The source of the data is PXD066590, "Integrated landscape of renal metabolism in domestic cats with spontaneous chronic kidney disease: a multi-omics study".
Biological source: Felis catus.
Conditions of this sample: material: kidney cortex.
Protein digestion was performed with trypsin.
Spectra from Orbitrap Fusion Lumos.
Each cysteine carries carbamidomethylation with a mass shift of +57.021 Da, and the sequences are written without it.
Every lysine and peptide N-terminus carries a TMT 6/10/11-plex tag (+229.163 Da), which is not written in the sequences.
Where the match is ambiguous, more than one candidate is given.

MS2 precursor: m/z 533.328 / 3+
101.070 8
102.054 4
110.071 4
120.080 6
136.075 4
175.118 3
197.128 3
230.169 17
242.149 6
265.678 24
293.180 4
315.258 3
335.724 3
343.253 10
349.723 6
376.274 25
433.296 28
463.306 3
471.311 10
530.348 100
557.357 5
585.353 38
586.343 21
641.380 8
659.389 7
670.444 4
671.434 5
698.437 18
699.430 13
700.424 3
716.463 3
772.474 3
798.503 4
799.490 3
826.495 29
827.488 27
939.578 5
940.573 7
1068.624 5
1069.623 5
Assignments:
  101.070 imm(Q)
  230.169 intact tag
  242.149 LQ internal
  265.678 y3^2+
  315.258 a1
  343.253 b1
  376.274 y1
  433.296 y2
  471.311 b2
  530.348 y3
  557.357 a3
  585.353 b3
  641.380 y4-H2O
  659.389 y4
  670.444 a4
  698.437 b4
  772.474 y5
  798.503 a5
  826.495 b5
  939.578 b6
  1068.624 b7
  1069.623 b7 iso1
First choice: LQNLQLQ[Deamidated]PGK
Confidence: 99%
Intensity explained: 75% | Bonds covered: 9 of 9 | Protein: Sterol carrier protein 2 (SCP2, A0ABI7ZBT2) | Position in protein: 550-559 | Residues the ladder does not order: none